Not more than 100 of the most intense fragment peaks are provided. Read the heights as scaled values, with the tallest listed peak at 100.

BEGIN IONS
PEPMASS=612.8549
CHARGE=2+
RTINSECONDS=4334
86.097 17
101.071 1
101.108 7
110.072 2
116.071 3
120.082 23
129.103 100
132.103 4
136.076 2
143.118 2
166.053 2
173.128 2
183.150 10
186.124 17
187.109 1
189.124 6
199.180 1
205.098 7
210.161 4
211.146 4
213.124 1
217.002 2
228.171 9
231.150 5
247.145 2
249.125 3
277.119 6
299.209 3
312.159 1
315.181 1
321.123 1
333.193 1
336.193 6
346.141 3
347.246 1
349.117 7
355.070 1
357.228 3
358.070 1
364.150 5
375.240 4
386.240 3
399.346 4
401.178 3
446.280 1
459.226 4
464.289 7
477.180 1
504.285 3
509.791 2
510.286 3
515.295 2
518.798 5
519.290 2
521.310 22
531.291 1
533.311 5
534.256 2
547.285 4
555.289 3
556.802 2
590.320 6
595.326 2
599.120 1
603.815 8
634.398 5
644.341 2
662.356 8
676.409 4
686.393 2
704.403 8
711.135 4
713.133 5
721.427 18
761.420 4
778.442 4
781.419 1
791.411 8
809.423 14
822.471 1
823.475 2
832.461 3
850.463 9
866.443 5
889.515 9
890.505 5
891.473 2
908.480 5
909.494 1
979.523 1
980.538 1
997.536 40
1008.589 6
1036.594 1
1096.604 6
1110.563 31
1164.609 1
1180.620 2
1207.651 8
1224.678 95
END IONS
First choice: KVFESIGKFGL (99%)
Modifications: none
Elemental formula: C59H93N13O15
Backbone bonds with an ion: 10 of 10
Source protein: Prohibitin 1 (PHB1, P35232)
Taxon: Homo sapiens
Precursor neutral mass: 1223.695 Da
Fragment annotation:
86.097  imm(L/I)
101.108  a1
120.082  imm(F)
132.103  y1
189.124  y2
210.161  b2-H2O
211.146  b2-NH3
228.171  b2
299.209  internal IGK
333.193  internal GKF
336.193  y3
346.141  internal FES-H2O
347.246  a3
357.228  b3-H2O
364.150  internal FES
375.240  b3
386.240  internal SIGK
446.280  y4-H2O
464.289  y4
504.285  b4
509.791  b9-H2O++
510.286  b9-NH3++
518.798  b9++
521.310  y5
634.398  y6
676.409  a6
686.393  b6-H2O
704.403  b6
721.427  y7
761.420  b7
832.461  y8-H2O
850.463  y8
889.515  b8
979.523  y9-H2O
997.536  y9
1008.589  a9
1036.594  b9
1096.604  y10

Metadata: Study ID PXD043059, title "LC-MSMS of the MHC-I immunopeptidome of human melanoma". Species: Homo sapiens. Experimental condition: extract: MHC class I immunoprecipitated peptides. The peptides were not produced by a protease digestion step. Spectra from orbitrap.